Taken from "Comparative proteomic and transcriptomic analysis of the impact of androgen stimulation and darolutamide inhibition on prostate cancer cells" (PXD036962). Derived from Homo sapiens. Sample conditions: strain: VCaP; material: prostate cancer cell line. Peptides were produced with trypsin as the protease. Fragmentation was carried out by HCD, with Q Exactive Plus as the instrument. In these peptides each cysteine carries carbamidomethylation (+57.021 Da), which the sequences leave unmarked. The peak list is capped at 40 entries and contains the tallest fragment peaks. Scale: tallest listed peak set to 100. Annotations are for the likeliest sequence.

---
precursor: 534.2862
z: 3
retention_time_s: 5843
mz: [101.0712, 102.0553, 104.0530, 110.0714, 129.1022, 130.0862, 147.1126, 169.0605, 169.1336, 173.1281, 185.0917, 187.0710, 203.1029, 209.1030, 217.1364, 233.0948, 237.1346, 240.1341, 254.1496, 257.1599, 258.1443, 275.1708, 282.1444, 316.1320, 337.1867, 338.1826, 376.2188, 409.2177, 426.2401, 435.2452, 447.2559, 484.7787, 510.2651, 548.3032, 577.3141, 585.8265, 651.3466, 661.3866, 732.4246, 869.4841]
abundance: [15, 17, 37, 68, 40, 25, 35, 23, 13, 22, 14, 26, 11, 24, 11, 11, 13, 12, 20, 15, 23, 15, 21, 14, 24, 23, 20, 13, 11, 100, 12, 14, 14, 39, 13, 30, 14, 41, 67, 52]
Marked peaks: 101.0712: immonium Q; 102.0553: a1+; 104.0530: immonium M; 110.0714: immonium H; 129.1022: y1-H2O+; 130.0862: y1-NH3+; 147.1126: y1+; 169.0605: b2-H2O+; 185.0917: internal TT-H2O; 187.0710: b2+; 203.1029: internal TT; 209.1030: internal HA; 233.0948: internal MT; 237.1346: internal VH; 257.1599: y2-H2O+; 258.1443: y2-NH3+; 275.1708: y2+; 282.1444: b3-H2O+; 338.1826: internal TVH; 376.2188: y3+; 409.2177: internal TVHA; 426.2401: y8-H2O++; 435.2452: y8++; 447.2559: y4+; 484.7787: y9++; 548.3032: y5+; 577.3141: y11-NH3++; 585.8265: y11++; 651.3466: y12++; 661.3866: y6+; 732.4246: y7+; 869.4841: y8+
Rank 1: EGLMTTVHAITATQK - confident
Modifications: none; Mass error: +4.8 ppm; Matched intensity: 87%; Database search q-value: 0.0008; Protein: Glyceraldehyde-3-phosphate dehydrogenase (GAPDH, P04406); Protein positions: 172-186; Species: Homo sapiens; Precursor neutral mass: 1599.837 Da